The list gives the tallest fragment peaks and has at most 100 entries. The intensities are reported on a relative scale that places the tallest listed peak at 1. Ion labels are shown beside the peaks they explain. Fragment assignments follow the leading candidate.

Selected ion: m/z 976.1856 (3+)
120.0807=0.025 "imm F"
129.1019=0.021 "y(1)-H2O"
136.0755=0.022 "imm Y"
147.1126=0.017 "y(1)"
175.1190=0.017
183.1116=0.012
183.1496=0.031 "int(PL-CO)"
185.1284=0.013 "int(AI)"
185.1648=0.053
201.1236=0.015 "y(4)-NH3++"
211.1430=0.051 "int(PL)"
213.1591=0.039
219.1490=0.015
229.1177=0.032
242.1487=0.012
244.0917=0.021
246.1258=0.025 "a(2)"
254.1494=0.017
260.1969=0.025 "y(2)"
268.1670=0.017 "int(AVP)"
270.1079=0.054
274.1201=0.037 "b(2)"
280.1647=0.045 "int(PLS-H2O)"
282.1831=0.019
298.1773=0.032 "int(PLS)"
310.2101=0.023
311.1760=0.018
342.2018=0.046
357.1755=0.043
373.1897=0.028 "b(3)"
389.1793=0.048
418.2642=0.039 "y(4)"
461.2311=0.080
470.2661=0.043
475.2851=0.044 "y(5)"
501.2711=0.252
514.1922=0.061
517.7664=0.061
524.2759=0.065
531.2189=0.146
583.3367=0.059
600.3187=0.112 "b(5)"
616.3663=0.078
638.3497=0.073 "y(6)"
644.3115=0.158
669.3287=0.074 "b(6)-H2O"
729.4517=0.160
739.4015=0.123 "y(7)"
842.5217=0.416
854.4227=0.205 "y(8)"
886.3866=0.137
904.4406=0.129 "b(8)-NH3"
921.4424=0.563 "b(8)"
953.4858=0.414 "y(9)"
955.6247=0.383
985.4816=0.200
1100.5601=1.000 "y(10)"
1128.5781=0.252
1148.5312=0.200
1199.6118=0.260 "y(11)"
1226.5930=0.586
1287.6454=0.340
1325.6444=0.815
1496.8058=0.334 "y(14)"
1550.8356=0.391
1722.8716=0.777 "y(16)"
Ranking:
- C[+57.0215]IVQVSYAIAVPEPLSVFVDTYGTGIK (90%)
PTMs: carbamidomethylation on C1
Theoretical neutral mass: 2925.5198 Da
Share of listed intensity explained: 46%
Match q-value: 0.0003
Protein: S-adenosylmethionine synthase (PPAR00522_LOCUS7771, A0A7S0YBR9)
Residues: 305-331
Another precursor seems to contribute: LVEVGC[+57.0215]NHVFAVPGDFNLLLLDQLIK, charge 3, m/z 975.20; its peaks: b(2) 213.16, b(3) 342.20, y(5) 616.37, y(6) 729.45, b(11) 1226.59

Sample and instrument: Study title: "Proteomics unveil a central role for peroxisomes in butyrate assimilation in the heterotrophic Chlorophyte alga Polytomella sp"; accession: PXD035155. The sample comes from Polytomella sp. SAG 198.80. The sample: strain: SAG 198.80; material: cells; medium: HBP medium with butyrate (1 gC/L); time: exponential growth phase. Proteins were subjected to digestion with trypsin. Acquisition was done on Q Exactive HF.